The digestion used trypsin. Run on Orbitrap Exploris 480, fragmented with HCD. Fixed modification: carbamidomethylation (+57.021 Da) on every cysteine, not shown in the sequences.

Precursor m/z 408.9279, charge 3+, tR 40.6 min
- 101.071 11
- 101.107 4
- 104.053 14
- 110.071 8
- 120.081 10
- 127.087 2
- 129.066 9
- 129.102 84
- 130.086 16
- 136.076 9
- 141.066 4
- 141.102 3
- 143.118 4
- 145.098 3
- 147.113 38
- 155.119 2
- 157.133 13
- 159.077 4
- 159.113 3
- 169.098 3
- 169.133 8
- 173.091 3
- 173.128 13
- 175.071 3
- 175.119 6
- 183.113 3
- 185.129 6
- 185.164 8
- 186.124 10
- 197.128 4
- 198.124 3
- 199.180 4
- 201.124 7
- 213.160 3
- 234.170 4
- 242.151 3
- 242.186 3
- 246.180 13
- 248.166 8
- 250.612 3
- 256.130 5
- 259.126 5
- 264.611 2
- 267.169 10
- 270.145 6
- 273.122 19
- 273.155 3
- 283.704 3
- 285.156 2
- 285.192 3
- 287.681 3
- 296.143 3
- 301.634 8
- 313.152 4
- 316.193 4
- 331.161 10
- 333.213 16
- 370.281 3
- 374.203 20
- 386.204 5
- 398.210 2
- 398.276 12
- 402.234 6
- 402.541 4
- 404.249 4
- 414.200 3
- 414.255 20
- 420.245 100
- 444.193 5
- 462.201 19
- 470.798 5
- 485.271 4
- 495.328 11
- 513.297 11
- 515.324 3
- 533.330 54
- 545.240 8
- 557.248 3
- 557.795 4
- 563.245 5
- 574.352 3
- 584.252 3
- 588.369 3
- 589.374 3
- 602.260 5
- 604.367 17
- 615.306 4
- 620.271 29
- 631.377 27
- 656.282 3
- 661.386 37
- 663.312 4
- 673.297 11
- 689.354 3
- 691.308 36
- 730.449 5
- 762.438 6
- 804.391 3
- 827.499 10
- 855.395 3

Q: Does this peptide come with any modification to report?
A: No, nothing to report.

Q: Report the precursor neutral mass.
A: A neutral mass of 1223.762 Da follows from (m/z − 1.00728) × 3.

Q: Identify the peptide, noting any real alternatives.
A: GKVLPVGGIKEK (confidence 0.99)

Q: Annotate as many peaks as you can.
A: y1-18 129.102; y1 147.113; y6 631.377; y8^2+ 414.255; y1-17 130.086; b4 398.276; b5 495.328; y8 827.499; b2 186.124; b5^2+ 248.166; y2-17 259.126; y7 730.449; y9^2+ 470.798; y6^2+ 316.193; y3 404.249; Imm-K 101.107; y5 574.352; y5^2+ 287.681; b2-17 169.098; a4 370.281; b3 285.192